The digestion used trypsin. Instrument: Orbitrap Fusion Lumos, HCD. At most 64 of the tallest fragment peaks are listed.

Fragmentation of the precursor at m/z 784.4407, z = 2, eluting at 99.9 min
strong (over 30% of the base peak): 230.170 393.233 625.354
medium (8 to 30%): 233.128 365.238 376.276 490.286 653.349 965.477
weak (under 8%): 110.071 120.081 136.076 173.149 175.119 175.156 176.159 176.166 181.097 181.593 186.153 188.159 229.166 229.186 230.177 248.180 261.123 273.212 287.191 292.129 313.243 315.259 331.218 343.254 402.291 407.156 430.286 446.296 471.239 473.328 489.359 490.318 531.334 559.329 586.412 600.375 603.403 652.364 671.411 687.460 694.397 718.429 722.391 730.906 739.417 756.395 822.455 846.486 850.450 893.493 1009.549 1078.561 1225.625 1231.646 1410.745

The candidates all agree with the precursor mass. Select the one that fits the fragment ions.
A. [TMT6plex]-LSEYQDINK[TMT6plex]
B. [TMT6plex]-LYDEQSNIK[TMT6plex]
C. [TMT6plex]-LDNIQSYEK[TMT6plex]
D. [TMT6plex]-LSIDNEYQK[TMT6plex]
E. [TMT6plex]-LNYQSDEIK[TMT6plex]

The peptide is [TMT6plex]-LSEYQDINK[TMT6plex] (A).

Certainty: 0.99
Assignments: 230.170 cleaved tag; 376.276 y(1); 965.477 b(6); 559.329 b(3); 343.254 b(1); 315.259 a(1); 603.403 y(3); 490.318 y(2); 430.286 b(2); 531.334 a(3); 136.076 imm Y; 718.429 y(4); 722.391 b(4); 694.397 a(4); 850.450 b(5); 1078.561 b(7); 402.291 a(2); 1009.549 y(6); 846.486 y(5); 1225.625 y(8); 822.455 a(5)